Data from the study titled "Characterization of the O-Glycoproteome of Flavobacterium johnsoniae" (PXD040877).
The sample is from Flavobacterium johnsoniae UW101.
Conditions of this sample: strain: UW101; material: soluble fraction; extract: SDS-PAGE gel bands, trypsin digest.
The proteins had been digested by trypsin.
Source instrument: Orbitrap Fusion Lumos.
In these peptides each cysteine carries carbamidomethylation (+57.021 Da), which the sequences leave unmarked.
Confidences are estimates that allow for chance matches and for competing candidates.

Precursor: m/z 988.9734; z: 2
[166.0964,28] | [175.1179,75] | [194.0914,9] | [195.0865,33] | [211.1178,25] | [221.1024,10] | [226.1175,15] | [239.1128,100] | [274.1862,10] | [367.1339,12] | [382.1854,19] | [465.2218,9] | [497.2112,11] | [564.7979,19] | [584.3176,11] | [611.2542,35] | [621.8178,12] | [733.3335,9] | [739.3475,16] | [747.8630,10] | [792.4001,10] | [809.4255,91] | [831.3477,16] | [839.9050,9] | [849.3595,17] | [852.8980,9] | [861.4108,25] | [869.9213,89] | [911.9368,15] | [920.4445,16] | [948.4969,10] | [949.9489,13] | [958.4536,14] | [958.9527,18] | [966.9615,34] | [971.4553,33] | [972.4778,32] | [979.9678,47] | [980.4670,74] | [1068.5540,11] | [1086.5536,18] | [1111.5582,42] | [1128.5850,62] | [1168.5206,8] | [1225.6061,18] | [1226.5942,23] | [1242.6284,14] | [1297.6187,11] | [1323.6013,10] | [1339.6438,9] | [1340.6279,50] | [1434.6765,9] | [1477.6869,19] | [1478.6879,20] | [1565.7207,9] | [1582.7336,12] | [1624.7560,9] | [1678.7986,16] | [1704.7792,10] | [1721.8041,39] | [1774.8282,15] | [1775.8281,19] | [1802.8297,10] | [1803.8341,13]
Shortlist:
1) HTPFHNN[Deamidated]YRPQFYVR 95%
PTMs: deamidation on N7; Formula: C92H125N27O23; Calculated mass: 1975.9442 Da; Mass error: -6.0 ppm; Intensity explained: 73%; Bonds covered: 8 of 14; From protein: Elongation factor Tu (tuf, A5FIJ9); Residues: 321-335; Organism: Flavobacterium johnsoniae; Neutral mass: 1975.932 Da; Order not shown by the fragments: P3-F4, H5-N7, Y8-R9, P10-Q11, F12-Y13
Identified fragments: 175.1179: y(1) | 211.1178: a(2) | 221.1024: b(2)-H2O | 226.1175: internal PQ | 239.1128: b(2) | 274.1862: y(2) | 367.1339: internal HNN[Deamidated] | 382.1854: internal PFH | 465.2218: b(4)-H2O | 564.7979: y(8)(2+) | 584.3176: y(4) | 611.2542: internal PFHNN[Deamidated] | 739.3475: y(11)-NH3(2+) | 747.8630: y(11)(2+) | 792.4001: y(6)-NH3 | 809.4255: y(6) | 831.3477: b(7)-H2O | 849.3595: b(7) | 861.4108: y(13)-NH3(2+) | 869.9213: y(13)(2+) | 911.9368: y(14)-NH3(2+) | 920.4445: y(14)(2+) | 948.4969: y(7)-NH3 | 979.9678: parent-H2O(2+) | 980.4670: parent-NH3(2+) | 1111.5582: y(8)-NH3 | 1128.5850: y(8) | 1168.5206: b(9) | 1226.5942: y(9)-NH3 | 1340.6279: y(10)-NH3 | 1477.6869: y(11)-NH3 | 1478.6879: y(11)-NH3+i | 1624.7560: y(12)-NH3 | 1721.8041: y(13)-NH3 | 1774.8282: a(14) | 1775.8281: a(14)+i | 1802.8297: b(14) | 1803.8341: b(14)+i